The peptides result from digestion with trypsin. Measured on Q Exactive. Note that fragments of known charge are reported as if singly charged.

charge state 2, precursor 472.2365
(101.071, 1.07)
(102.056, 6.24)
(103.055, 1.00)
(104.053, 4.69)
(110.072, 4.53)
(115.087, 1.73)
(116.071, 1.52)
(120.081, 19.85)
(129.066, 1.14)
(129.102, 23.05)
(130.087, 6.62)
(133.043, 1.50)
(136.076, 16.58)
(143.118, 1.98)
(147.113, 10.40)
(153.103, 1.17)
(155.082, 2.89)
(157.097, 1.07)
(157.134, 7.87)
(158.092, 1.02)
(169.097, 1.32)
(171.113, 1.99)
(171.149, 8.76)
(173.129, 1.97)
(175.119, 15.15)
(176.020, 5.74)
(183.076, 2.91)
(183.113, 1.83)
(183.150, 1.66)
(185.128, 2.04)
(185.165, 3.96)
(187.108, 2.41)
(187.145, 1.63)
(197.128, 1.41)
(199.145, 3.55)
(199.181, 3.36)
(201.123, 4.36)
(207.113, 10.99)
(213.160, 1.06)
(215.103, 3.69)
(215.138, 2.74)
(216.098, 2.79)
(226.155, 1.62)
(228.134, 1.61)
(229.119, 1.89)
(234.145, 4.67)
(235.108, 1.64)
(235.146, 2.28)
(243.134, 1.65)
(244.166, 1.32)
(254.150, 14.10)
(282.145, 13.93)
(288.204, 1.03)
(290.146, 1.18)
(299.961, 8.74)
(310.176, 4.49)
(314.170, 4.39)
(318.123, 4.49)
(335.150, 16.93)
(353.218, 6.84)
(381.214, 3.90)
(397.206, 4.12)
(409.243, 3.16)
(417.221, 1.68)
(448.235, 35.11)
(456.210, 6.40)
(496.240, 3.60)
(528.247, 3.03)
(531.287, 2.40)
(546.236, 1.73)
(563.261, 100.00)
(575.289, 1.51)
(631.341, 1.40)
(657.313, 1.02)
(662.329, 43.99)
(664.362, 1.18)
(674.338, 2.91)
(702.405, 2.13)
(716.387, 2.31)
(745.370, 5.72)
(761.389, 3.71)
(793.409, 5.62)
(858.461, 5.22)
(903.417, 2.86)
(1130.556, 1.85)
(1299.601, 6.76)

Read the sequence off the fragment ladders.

The precursor is at m/z 472.2365, its charge is 2+, and its neutral mass is 942.458 Da.

y ladder, read from the C-terminal end, beginning with water plus a proton (19.018):
y1 175.119: +156.101 = R
y2 335.150: +160.031 = C(+57.02)
y3 448.235: +113.085 = L/I
y4 563.261: +115.026 = D
y5 662.329: +99.068 = V
Taking the last y ion from MH+ leaves 281.14 = an unread stretch

Beginning at a proton (1.007), read the b ions from the N-terminus:
b? 183.076: +182.069 = an unread stretch
b? 282.145: +99.069 = V
b? 381.214: +99.069 = V
b? 496.240: +115.026 = D
Difference between MH+ less water and the last b ion: 429.22 = an unread stretch

Reading, N- to C-terminus: (182.069 Da)VVDLC[+57.0215]R (unresolved stretches are given as masses). Mass does not tell L from I, so L stands for either.

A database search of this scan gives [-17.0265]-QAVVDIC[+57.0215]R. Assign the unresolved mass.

- [-17.0265]-QA: calculated 182.069, observed 182.069
The whole peptide comes to 942.459 Da, against 942.458 measured.

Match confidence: almost certain, 99%
Annotated peaks:
| m/z | ion |
|---|---|
| 101.071 | imm Q |
| 133.043 | imm C(cam) |
| 143.118 | int AV-CO |
| 155.082 | a2 |
| 158.092 | y1-NH3 |
| 171.113 | int AV |
| 171.149 | int VV-CO |
| 175.119 | y1 |
| 183.076 | b2 |
| 187.108 | int VD-CO |
| 199.145 | int VV |
| 201.123 | int DI-CO |
| 215.103 | int VD |
| 229.119 | int DI |
| 254.150 | a3 |
| 282.145 | b3 |
| 314.170 | int VVD |
| 318.123 | y2-NH3 |
| 335.150 | y2 |
| 353.218 | a4 |
| 381.214 | b4 |
| 448.235 | y3 |
| 496.240 | b5 |
| 546.236 | y4-NH3 |
| 563.261 | y4 |
| 662.329 | y5 |